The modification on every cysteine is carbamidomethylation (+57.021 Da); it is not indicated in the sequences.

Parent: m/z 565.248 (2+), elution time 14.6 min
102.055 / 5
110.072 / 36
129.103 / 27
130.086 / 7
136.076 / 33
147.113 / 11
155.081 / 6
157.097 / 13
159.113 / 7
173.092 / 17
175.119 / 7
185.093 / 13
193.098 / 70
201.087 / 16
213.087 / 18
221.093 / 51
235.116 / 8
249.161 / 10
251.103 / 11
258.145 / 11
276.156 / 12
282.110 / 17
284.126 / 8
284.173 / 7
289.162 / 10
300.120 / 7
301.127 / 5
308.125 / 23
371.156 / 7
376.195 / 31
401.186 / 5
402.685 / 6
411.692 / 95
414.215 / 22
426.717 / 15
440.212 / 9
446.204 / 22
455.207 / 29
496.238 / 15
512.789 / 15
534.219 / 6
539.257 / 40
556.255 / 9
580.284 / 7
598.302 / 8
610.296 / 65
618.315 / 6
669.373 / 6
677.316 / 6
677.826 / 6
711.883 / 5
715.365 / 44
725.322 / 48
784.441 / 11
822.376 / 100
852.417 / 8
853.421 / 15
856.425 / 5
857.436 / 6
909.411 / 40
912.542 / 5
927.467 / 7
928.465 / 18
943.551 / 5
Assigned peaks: y1 +R at 175.119 | y3 +GG at 289.162 | y4 +S at 376.195 | y5 +Y at 539.257 | y6 +A at 610.296 | y7 +D at 725.322 | y8 +P at 822.376 | y8^2+ at 411.692 | y9 +S at 909.411 | y9^2+ at 455.207 | b2 +GY at 221.093 | b3 +S at 308.125 | y8-H2O^2+ at 402.685 | y9-H2O^2+ at 446.204 | a2 at 193.098 | internal-SP-CO at 157.097 | internal-SP at 185.093 | internal-PD at 213.087 | internal-YS at 251.103 | internal-SPD-H2O at 282.110 | internal-PDA at 284.126 | internal-SPD at 300.120 | internal-SPDA at 371.156 | internal-PDAYS at 534.219 | Y immonium at 136.076
Possible peptides: {"GYSPDAYSGGR": "99%"}
PTMs: none
Monoisotopic mass: 1128.4836 Da
Matched intensity: 63%
Backbone bonds with an ion: 8 of 10
Protein match: RNA-binding motif protein, X-linked-like-2 (RBMXL2, O75526)

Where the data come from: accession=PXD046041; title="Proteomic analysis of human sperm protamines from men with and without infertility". Biological source: Homo sapiens. The sample: material: sperm; extract: acid-extracted protamines, gel bands of protamine 1 and 2. Protease used: trypsin. MS used: Orbitrap Fusion Lumos.